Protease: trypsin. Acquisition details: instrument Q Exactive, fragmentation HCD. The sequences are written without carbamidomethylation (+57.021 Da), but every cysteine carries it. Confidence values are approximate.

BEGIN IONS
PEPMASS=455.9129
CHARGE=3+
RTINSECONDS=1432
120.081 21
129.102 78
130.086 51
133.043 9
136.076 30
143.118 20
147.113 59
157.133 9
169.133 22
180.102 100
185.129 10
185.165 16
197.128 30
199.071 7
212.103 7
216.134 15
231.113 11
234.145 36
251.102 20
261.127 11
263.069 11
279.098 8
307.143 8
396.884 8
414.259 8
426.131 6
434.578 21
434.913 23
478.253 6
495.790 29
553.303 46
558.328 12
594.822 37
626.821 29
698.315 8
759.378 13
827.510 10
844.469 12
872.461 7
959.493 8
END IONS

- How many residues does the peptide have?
  Its length is 11 residues.

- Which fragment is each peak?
  129.102 (y1-H2O); 130.086 (y1-NH3); 136.076 (immonium Y); 147.113 (y1); 197.128 (b2-CH4SO); 216.134 (y2-H2O); 234.145 (y2); 261.127 (b2); 414.259 (y7²⁺); 426.131 (internal M[+15.9949]DY); 434.578 (precursor-CH4SO³⁺); 434.913 (precursor-CH4SO³⁺ iso1); 495.790 (y8²⁺); 553.303 (y9²⁺); 558.328 (y5); 594.822 (y10-CH4SO²⁺); 626.821 (y10²⁺); 827.510 (y7)

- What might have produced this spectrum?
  {"LM[+15.9949]DYLRPNLSK": "99%"}